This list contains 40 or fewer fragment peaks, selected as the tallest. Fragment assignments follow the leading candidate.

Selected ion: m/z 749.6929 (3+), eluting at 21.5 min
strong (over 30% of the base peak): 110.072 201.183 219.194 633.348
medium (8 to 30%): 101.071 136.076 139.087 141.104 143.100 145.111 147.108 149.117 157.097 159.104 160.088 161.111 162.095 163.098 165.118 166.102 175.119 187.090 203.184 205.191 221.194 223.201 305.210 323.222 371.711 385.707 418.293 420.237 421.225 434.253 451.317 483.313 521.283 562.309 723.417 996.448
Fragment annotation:
101.07 → imm. Q
110.07 → imm. H
136.08 → imm. Y
175.12 → y1+
305.21 → whole tag
385.71 → b5++
421.23 → b6++
434.25 → b1+
521.28 → y4+
562.31 → b3+
633.35 → b4+
996.45 → y8-CH4SO+
Rank 1: [+304.2054]-EGAAHAFAQYNM[+15.9949]DQFAR
Match confidence: 0.90
Modifications: an iTRAQ 8-plex tag on the N-terminus and oxidation on M12; Chemical formula: C91[13C]7H143N28[15N]O30S; Calculated monoisotopic mass: 2246.0482 Da; Intensity explained: 38%; Backbone bonds with an ion: 7 of 16; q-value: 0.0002; Protein match: F-actin-capping protein subunit alpha (A0A3Q1EKT1); Residues: 47-63; Neutral mass: 2246.057 Da; Residues whose order the peaks leave open: G2-A3, F7-D13, Q14-A16

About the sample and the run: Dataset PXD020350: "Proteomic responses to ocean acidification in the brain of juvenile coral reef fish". Material from Acanthochromis polyacanthus was analysed. Sample conditions: material: whole brain; time: juvenile, 5 weeks old; extract: protein, tryptic peptides, SCX fractionated; mixed channels: control and elevated CO2 (short-term, long-term, inter-generational) for sensitive and tolerant parental phenotypes. Digestion protease: trypsin. Run on Q Exactive HF.